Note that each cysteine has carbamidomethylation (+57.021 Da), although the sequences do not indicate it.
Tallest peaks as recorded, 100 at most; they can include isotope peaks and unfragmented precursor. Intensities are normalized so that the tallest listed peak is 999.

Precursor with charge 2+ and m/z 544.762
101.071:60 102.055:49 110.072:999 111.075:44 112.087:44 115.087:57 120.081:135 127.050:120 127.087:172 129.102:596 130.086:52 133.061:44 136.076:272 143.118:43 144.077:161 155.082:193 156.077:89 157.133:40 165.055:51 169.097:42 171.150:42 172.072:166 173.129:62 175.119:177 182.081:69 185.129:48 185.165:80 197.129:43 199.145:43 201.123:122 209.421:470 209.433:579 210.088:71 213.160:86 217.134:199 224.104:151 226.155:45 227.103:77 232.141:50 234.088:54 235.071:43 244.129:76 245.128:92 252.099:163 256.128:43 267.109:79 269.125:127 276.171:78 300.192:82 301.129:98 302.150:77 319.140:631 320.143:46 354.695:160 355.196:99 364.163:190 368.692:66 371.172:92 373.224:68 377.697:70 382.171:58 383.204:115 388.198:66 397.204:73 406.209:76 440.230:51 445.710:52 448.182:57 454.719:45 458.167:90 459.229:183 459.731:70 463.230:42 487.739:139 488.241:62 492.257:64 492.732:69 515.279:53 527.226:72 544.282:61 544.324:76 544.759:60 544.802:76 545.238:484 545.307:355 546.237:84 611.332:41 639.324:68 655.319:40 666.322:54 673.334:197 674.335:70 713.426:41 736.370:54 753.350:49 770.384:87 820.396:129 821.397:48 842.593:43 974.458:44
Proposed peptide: NGPFKPEHY
Confidence: 99%
Molecular formula: C51H69N13O14 | Monoisotopic mass: 1087.5087 Da | Measured neutral mass: 1087.509 Da | Termini: one end was not made by the enzyme | Residues whose order the peaks leave open: K5-P6
Fragment ions: 110.072: immonium H | 319.140: y(2) | 136.076: immonium Y | 673.334: y(5) | 364.163: PEH internal | 459.229: y(7)(2+) | 172.072: b(2) | 252.099: b(3)-NH3 | 144.077: a(2) | 487.739: y(8)(2+) | 120.081: immonium F | 820.396: y(6) | 269.125: b(3) | 355.196: KPE internal | 301.129: y(2)-H2O | 770.384: b(7) | 302.150: GPF internal | 527.226: y(4)-H2O | 459.731: y(7)(2+)+i | 674.335: y(5)+i | 182.081: y(1) | 373.224: PFK internal | 492.257: KPEH internal | 488.241: y(8)(2+)+i | 544.759: parent(2+) | 448.182: y(3) | 445.710: b(8)-NH3(2+) | 753.350: b(7)-NH3 | 102.055: immonium E | 821.397: y(6)+i | 320.143: y(2)+i | 111.075: immonium H+i | 655.319: y(5)-H2O

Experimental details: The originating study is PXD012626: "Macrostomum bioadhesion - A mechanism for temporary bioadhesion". The sample comes from Macrostomum lignano. The protease here was trypsin. Which instrument and fragmentation? Q Exactive and HCD.